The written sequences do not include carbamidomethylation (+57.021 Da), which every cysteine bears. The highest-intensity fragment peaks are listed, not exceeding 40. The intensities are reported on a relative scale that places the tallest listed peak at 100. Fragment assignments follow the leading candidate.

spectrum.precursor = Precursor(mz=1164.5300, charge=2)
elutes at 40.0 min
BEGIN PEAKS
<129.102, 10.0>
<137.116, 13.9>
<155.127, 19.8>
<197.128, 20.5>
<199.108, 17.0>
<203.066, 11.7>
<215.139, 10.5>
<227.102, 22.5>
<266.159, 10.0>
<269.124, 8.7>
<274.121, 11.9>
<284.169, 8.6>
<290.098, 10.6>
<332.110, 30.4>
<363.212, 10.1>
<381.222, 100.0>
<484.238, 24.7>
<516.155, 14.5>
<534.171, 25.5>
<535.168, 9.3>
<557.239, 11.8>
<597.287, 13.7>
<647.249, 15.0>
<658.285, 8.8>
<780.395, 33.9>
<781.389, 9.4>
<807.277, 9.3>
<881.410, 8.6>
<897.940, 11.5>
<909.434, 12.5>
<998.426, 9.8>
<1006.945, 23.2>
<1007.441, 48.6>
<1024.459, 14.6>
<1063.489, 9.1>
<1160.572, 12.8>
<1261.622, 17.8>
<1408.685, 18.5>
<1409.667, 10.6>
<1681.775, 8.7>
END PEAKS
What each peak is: 137.116 is y1-H2O; 155.127 is y1; 199.108 is TP internal; 203.066 is b2; 227.102 is EP internal; 266.159 is y2-H2O; 274.121 is IC internal; 284.169 is y2; 290.098 is b3; 332.110 is DSE internal; 363.212 is y3-H2O; 381.222 is y3; 516.155 is b5-H2O; 534.171 is b5; 647.249 is b6; 780.395 is y7; 807.277 is b7; 897.940 is y15^2; 909.434 is y8; 1007.441 is y9-NH3; 1024.459 is y9; 1063.489 is y18^2; 1160.572 is y10; 1261.622 is y11; 1408.685 is y12; 1681.775 is y14
Interpretation: SDSEDICLFTK(+8.01)DEPNSTPEK(+8.01) - confident, 99%
Molecular formula: C84[13C]12H150N20[15N]4O40S
Precursor mass error: +0.4 ppm
Intensity explained: 74%
Backbone bonds with an ion: 14 of 19
Species: Homo sapiens
Stretches of unproven order: S1-D2, E4-D5, P14-T17

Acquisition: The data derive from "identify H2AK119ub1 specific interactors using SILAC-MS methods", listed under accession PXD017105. The specimen is from Homo sapiens. Conditions of this sample: strain: HEK293T; material: nuclear extract pull-down; extract: mononucleosome pull-down, in-gel digest; bait: H2AK119ub1 mononucleosome and unmodified H2A mononucleosome mixed. Digestion: trypsin. How were the spectra acquired? On Q Exactive, using HCD.